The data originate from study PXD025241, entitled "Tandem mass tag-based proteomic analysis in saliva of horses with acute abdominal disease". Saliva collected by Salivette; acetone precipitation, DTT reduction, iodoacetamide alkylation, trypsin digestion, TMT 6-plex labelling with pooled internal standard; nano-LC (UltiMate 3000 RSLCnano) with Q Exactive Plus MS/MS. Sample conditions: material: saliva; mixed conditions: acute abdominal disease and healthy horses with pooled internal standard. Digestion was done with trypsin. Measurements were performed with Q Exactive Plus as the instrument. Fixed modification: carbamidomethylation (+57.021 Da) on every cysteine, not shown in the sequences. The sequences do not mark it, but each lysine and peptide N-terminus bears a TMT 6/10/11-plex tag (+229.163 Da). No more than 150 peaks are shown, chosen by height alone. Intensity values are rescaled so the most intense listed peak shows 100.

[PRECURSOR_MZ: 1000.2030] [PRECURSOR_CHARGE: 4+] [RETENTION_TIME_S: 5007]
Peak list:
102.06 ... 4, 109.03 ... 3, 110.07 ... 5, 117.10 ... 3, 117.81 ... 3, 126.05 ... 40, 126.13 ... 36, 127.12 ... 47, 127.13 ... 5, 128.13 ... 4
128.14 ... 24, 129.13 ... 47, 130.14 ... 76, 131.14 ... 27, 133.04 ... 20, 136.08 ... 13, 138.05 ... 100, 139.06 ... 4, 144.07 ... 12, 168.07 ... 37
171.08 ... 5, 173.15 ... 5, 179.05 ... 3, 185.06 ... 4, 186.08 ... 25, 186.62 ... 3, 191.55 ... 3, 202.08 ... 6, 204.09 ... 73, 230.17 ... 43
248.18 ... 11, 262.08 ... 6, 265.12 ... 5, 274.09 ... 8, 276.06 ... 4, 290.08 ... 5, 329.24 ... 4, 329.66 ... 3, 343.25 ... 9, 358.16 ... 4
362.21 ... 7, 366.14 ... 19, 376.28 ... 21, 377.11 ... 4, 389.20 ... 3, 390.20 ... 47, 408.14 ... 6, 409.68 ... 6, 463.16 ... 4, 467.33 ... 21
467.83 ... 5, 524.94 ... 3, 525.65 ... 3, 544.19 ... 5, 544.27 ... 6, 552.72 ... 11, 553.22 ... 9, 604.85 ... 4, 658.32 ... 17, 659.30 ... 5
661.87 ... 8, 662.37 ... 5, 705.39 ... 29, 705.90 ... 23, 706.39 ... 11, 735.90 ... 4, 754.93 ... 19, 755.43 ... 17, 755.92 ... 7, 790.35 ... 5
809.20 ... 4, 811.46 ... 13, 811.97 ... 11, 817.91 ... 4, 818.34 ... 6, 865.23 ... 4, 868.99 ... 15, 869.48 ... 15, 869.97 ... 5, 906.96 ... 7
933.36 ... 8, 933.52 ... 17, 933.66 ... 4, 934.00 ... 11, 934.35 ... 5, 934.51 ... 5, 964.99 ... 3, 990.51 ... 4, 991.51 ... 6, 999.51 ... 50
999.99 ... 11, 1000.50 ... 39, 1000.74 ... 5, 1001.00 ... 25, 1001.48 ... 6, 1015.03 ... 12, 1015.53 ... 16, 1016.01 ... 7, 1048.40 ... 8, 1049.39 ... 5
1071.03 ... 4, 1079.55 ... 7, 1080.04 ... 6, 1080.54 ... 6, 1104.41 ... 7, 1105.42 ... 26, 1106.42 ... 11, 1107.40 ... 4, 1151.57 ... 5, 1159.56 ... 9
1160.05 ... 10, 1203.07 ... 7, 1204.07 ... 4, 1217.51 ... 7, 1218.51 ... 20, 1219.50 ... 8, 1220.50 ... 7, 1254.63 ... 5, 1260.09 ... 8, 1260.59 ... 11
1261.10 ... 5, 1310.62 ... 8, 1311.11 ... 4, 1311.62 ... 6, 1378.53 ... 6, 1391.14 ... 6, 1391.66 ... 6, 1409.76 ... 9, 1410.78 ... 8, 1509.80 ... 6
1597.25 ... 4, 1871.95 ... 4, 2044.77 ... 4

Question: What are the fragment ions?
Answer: y1 (376.28) | y4 (933.66) | y4^2 (467.33) | y6^2 (604.85) | y7^2 (661.87) | y8 (1409.76) | y8^2 (705.39) | y9^2 (754.93) | y10^2 (811.46) | y11^2 (868.99) | y12^2 (933.52) | y13^2 (1015.03) | y14^2 (1079.55) | y15^2 (1159.56) | y16^2 (1203.07) | y17^2 (1260.09) | y18^2 (1310.62) | b1 (390.20) | b3 (544.27) | b4 (658.32) | b5 (818.34) | b6 (933.36) | b7 (1048.40) | b8 (1105.42) | b9 (1218.51) | b10 (1378.53) | y14-17^2 (1071.03) | a1 (362.21) | a5 (790.35) | int. SCE (377.11) | int. CTNS (463.16) | immonium E (102.06) | immonium C(cam) (133.04) | immonium Y (136.08) | cleaved tag (230.17) | tag reporter (126.13) | tag reporter (127.12) | tag reporter (127.13) | tag reporter (128.13) | tag reporter (128.14) | tag reporter (129.13) | tag reporter (130.14) | tag reporter (131.14) | y4^2 iso1 (467.83) | y7^2 iso1 (662.37) | y8^2 iso1 (705.90) | y8^2 iso2 (706.39) | y9^2 iso1 (755.43) | y10^2 iso1 (811.97) | y13^2 iso1 (1015.53) | y15^2 iso1 (1160.05) | y17^2 iso1 (1260.59) | y17^2 iso2 (1261.10)

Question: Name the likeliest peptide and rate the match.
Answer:
1. CPGNCDN(deam)GLCTNSCEYEDLVSNCDSLKK (0.99)

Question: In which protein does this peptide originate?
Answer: Cysteine-rich secretory protein 3 (CRISP3, O19010), residues 194 to 221.